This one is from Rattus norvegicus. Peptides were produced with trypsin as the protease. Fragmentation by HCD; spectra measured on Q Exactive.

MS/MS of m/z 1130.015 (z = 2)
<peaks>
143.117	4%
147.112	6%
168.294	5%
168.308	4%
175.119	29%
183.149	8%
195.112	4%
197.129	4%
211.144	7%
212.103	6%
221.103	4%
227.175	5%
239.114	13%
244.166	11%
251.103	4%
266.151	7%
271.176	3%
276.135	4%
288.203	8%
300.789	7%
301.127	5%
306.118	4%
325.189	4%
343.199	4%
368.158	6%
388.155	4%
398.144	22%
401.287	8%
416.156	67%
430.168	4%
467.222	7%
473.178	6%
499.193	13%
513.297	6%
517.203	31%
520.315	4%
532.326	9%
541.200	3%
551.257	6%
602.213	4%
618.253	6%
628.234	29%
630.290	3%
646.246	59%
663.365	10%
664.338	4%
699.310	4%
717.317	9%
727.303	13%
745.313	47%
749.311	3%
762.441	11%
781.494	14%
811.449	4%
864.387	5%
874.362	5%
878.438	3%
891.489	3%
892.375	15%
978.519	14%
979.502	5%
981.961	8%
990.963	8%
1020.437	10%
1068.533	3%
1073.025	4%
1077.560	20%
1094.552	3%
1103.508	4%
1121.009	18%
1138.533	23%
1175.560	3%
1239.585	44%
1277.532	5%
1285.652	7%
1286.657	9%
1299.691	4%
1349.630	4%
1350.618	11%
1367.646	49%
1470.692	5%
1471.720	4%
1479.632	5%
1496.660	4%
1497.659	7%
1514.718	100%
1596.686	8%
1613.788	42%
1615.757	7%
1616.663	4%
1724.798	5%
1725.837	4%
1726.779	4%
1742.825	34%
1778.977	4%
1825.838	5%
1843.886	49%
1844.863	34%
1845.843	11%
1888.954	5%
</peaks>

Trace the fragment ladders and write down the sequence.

The precursor at m/z 1130.015, charge 2+, has a neutral mass of 2258.015 Da.

Stepping through the y ions from the C-terminus, beginning from water plus a proton (19.018):
y1 175.119: +156.101 = R
y2 288.203: +113.084 = L/I
y3 401.287: +113.084 = L/I
y4 532.326: +131.039 = M
y5 663.365: +131.039 = M
y6 762.441: +99.076 = V
y7 891.489: +129.048 = E
y8 978.519: +87.030 = S
y9 1138.533: +160.014 = C(+57.02)
y10 1239.585: +101.052 = T
y11 1367.646: +128.061 = Q
y12 1514.718: +147.072 = F
y13 1613.788: +99.070 = V
y14 1742.825: +129.037 = E
y15 1843.886: +101.061 = T
From the final y ion to the full peptide (MH+): 415.14 = a gap, left open

b ions read from the N-terminal end; the starting point is a proton (1.007):
b ion 416.156: +415.149 = a gap, left open
b ion 517.203: +101.047 = T
b ion 646.246: +129.043 = E
b ion 745.313: +99.067 = V
b ion 892.375: +147.062 = F
b ion 1020.437: +128.062 = Q

Together the steps give [gap 415.149]TEVFQTC[Carbamidomethyl]SEVMMLLR, with each open stretch written as its mass. L stands for leucine or isoleucine, which have the same mass.

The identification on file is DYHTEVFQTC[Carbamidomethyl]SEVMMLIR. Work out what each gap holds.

415.149: DYH, 415.149 by calculation
Peptide mass: 2258.017 Da (calculated).

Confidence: 0.99
Explained peaks:
- 175.119: y1
- 221.103: int. HT-18
- 227.175: int. LI
- 239.114: int. HT
- 251.103: a2
- 271.176: y2-17
- 276.135: int. FQ
- 288.203: y2
- 301.127: int. YH
- 368.158: int. HTE
- 388.155: a3
- 398.144: b3-18
- 401.287: y3
- 416.156: b3
- 467.222: int. HTEV
- 499.193: b4-18
- 517.203: b4
- 532.326: y4
- 618.253: a5
- 628.234: b5-18
- 646.246: b5
- 663.365: y5
- 717.317: a6
- 727.303: b6-18
- 745.313: b6
- 749.311: b12^2
- 762.441: y6
- 864.387: a7
- 874.362: b7-18
- 891.489: y7
- 892.375: b7
- 978.519: y8
- 981.961: y16-18^2
- 990.963: y16^2
- 1020.437: b8
- 1121.009: p-18^2
- 1138.533: y9
- 1239.585: y10
- 1349.630: y11-18
- 1350.618: y11-17
- 1367.646: y11
- 1514.718: y12
- 1596.686: b13
- 1613.788: y13
- 1724.798: y14-18
- 1742.825: y14
- 1825.838: y15-18
- 1843.886: y15